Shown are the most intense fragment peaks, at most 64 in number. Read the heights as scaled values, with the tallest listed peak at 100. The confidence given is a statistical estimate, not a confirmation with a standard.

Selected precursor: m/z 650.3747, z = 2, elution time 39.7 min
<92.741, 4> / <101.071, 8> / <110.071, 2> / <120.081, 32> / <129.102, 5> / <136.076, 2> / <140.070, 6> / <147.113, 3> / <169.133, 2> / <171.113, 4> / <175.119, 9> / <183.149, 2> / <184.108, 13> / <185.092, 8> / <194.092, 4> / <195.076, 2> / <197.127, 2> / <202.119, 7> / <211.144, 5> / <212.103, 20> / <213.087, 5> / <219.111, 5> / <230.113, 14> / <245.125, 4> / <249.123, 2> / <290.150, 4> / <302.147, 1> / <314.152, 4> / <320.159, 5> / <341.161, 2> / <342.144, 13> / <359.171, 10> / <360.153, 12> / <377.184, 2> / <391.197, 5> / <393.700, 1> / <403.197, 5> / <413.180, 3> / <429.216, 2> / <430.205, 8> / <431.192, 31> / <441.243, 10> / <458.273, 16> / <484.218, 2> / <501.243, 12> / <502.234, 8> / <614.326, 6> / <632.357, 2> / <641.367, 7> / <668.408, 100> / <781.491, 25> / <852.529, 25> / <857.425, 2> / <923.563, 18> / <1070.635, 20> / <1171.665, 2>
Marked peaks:
mz,ion
175.119,y1 +R
458.273,y4 +PVS
668.408,y6 +PL
781.491,y7 +L
852.529,y8 +A
923.563,y9 +A
1070.635,y10 +F
230.113,b2 +QT
377.184,b3 +F
245.125,y2-NH3
441.243,y4-NH3
212.103,b2-H2O
213.087,b2-NH3
359.171,b3-H2O
360.153,b3-NH3
430.205,b4-H2O
431.192,b4-NH3
501.243,b5-H2O
502.234,b5-NH3
614.326,b6-H2O
101.071,a1
202.119,a2
641.367,parent-H2O++
169.133,internal-PV-CO
183.149,internal-LP-CO
197.127,internal-PV
211.144,internal-LP
219.111,internal-FA
249.123,internal-TF
290.150,internal-FAA
320.159,internal-TFA
391.197,internal-TFAA
120.081,imm(F)
Best hit: QTFAALPLPVSR, 99%
Molecular formula: C60H98N16O16
Error: +0.1 ppm
Share of listed intensity explained: 83%
Cleavages seen: 7 of 11
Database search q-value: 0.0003

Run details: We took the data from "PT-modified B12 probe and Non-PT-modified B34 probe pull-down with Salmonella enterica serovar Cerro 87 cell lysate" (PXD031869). Sample source (organism): Salmonella enterica subsp. enterica serovar Cerro. Conditions of this sample: strain: Cerro 87; material: cell lysate pull-down; medium: LB; treatment: PT-modified DNA probe B12 pull-down. enzyme=trypsin. The spectra were recorded on Q Exactive.